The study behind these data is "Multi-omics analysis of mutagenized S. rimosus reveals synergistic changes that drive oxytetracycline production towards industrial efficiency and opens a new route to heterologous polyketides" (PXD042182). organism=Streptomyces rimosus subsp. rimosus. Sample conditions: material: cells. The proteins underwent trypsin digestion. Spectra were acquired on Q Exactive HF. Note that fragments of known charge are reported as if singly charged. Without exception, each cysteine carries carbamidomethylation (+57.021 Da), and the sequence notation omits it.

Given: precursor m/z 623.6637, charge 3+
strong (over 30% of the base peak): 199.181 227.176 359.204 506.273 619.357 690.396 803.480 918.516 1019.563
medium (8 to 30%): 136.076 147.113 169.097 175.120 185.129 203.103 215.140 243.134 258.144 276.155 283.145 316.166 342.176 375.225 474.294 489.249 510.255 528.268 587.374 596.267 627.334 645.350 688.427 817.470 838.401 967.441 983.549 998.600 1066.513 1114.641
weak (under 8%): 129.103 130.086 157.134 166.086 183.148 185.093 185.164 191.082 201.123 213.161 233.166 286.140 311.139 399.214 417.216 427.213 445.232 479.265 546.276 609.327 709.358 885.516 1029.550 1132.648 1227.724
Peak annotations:
- 690.396: y6
- 506.273: y4
- 619.357: y5
- 803.480: y7
- 359.204: y3
- 283.145: a2
- 136.076: imm. Y
- 175.120: y1
- 967.441: b8
- 342.176: y3-NH3
- 1066.513: b9
- 838.401: b7
- 489.249: y4-NH3
- 885.516: y8-NH3
- 709.358: b6
- 311.139: b2
- 286.140: internal-EGV
Top candidate: FYEGVLEEVLALFPSR
Probability correct: 0.99
Observed mass: 1867.969 Da; Order not fixed by the main ion series: F1-Y2, E3-L6, P14-S15